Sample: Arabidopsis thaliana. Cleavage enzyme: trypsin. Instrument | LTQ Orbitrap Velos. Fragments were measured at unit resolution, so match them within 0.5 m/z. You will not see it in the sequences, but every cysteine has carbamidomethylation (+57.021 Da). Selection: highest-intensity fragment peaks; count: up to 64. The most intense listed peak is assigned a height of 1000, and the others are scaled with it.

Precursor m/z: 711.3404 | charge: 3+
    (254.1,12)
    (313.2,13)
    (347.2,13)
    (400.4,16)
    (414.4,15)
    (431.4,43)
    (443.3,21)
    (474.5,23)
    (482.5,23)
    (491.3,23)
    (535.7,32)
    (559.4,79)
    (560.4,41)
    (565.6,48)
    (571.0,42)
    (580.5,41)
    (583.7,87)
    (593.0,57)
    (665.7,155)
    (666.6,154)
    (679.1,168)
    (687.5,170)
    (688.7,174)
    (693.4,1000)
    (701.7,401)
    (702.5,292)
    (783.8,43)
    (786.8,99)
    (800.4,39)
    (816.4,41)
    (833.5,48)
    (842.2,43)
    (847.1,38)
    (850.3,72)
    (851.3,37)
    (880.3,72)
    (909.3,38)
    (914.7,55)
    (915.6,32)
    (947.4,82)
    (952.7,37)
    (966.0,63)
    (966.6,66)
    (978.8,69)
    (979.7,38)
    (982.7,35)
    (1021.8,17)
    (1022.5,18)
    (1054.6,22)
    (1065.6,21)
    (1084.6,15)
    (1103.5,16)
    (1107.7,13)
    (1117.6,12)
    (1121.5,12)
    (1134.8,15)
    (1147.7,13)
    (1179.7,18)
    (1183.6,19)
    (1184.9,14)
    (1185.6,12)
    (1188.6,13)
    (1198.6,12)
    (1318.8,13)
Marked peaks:
y3 +QQR 431.4
y4 +K 559.4
y5 +Q 687.5
y6 +L 800.4
y7++ +Y 482.5
y12++ 786.8
b9 1022.5
Candidate sequences:
- SQ[Deamidated]SQQPYTTM[Oxidation]YLQKQQR [0.50]
- SQSQQ[Deamidated]PYTTM[Oxidation]YLQKQQR [0.20]
- SQSQ[Deamidated]QPYTTM[Oxidation]YLQKQQR [0.15]
Observed mass: 2130.999 Da